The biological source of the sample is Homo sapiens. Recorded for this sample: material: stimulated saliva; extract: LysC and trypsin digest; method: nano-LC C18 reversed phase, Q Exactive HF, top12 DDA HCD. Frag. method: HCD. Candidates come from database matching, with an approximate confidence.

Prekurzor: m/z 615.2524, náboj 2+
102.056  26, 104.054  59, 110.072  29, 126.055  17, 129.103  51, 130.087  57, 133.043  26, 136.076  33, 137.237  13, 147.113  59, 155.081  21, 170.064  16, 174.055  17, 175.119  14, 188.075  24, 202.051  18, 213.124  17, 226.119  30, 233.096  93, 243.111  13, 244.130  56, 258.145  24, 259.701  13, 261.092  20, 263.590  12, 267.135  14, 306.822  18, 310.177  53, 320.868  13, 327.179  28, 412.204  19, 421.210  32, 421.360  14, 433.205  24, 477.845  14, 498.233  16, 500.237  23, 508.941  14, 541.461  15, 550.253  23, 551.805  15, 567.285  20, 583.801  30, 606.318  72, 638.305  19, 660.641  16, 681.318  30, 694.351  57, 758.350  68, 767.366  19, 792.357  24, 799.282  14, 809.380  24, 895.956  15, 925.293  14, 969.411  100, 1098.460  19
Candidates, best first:
1) MEC[Carbamidomethyl]QNQEYK | 99%
Elemental formula: C49H76N14O19S2
Mass error: +4.1 ppm
Explained intensity: 46%
Cleavages seen: 7 of 8
Protein: Keratin, type I cytoskeletal 13 (KRT13, P13646)
Organism: Homo sapiens
Observed mass: 1228.490 Da
Identified fragments: 147.113 -> y1 | 310.177 -> y2 | 567.285 -> y4 | 681.318 -> y5 | 809.380 -> y6 | 969.411 -> y7 | 1098.460 -> y8 | 261.092 -> b2 | 129.103 -> y1-H2O | 130.087 -> y1-NH3 | 421.210 -> y3-H2O | 550.253 -> y4-NH3 | 792.357 -> y6-NH3 | 233.096 -> a2 | 102.056 -> imm(E) | 104.054 -> imm(M) | 133.043 -> imm(C(cam)) | 136.076 -> imm(Y)